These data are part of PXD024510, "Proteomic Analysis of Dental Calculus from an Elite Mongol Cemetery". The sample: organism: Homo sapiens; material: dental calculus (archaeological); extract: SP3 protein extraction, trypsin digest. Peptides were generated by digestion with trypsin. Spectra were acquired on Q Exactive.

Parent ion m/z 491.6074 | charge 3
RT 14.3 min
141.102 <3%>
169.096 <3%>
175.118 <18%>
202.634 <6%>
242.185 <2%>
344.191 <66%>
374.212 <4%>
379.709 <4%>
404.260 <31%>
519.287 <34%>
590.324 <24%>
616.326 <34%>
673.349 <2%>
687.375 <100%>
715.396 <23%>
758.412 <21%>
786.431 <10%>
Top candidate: LKGTTDVAPADTKR
Match probability: 99%
Lower-ranked matches: n/a
Precursor error: +0.6 ppm; Bonds covered: 8 of 13
What each peak is:
* 175.118 = y1
* 404.260 = y3
* 202.634 = y3 2+
* 519.287 = y4
* 590.324 = y5
* 687.375 = y6
* 344.191 = y6 2+
* 758.412 = y7
* 379.709 = y7 2+
* 242.185 = b2
* 616.326 = b6
* 715.396 = b7
* 786.431 = b8
* 141.102 = b3-H2O 2+
* 169.096 = internal-AP